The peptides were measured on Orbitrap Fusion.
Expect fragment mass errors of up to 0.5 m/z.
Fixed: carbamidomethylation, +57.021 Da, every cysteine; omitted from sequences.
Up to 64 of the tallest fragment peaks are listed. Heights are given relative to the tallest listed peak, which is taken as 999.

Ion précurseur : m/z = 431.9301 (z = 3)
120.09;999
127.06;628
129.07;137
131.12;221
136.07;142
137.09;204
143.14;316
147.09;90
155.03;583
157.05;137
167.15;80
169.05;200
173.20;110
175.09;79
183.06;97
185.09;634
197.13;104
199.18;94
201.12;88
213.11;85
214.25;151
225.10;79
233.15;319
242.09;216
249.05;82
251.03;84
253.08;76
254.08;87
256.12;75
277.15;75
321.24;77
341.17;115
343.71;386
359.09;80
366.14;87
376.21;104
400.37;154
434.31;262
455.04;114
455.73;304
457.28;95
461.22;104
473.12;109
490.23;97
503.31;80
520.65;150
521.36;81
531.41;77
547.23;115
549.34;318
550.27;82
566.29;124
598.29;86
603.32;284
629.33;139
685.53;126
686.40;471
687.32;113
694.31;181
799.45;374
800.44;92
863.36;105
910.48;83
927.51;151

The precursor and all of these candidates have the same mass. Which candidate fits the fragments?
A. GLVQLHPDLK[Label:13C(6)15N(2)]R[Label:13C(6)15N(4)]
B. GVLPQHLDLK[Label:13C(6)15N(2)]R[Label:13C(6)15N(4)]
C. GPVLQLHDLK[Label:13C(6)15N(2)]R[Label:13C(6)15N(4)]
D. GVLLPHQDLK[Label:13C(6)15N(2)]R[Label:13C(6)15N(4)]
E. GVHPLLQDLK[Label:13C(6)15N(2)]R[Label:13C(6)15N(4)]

Option C. Ion matches (b and y): 4 for A, 8 for B, 12 for C, 5 for D and 7 for E.

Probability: 99%
Peak annotations: {"127.06": "a2", "155.03": "b2", "167.15": "y1-18", "185.09": "y1", "254.08": "b3", "321.24": "y2", "343.71": "y5^2+", "400.37": "y6^2+", "434.31": "y3", "531.41": "y4-18", "549.34": "y4", "550.27": "y4 isotope", "686.40": "y5", "687.32": "y5 isotope", "799.45": "y6", "800.44": "y6 isotope", "910.48": "y7-17", "927.51": "y7"}